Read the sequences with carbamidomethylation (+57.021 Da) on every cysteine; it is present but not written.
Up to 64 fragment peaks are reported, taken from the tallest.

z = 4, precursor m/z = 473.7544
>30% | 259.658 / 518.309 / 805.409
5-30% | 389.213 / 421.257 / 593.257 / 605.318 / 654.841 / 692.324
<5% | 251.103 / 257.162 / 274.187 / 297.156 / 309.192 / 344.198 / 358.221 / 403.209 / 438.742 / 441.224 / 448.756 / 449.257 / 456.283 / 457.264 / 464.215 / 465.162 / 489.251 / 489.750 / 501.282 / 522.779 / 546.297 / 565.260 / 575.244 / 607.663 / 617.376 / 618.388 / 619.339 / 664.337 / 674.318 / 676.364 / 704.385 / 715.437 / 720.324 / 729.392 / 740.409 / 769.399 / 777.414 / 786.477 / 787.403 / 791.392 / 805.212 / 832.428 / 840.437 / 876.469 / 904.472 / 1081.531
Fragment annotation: 358.22 (y7++), 607.66 (y18+++), 618.39 (y6), 704.39 (y13++), 715.44 (y7), 786.48 (y8)
Candidate sequences: {"AGVEGAHFTVHAPLSGLTK": "fairly confident"}
Modifications: none | Chemical formula: C85H134N24O25 | Theoretical neutral mass: 1890.9952 Da | Error: -3.5 ppm | Explained intensity: 3% | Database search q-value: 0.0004 | From protein: 7-cyano-7-deazaguanine synthase (queC, Q1CYI2) | Organism: Myxococcus xanthus | Observed mass: 1890.988 Da | Residues whose order the peaks leave open: G2-A6, H7-H11, L14-K19
Further peaks fit a co-eluting peptide: LVKDYGEVPFVR (3+), giving 274.19 (y2), 421.26 (y3), 456.28 (b4), 518.31 (y4), 617.38 (y5), 805.41 (b7), 1081.53 (y9)

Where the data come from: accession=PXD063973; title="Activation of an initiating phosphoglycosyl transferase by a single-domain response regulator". Organism(s): Myxococcus xanthus DK 1622. Sample details: strain: DK1622 background; material: cells. The proteins were cleaved with trypsin. The spectra come from Orbitrap Exploris 480, and fragmentation was by HCD.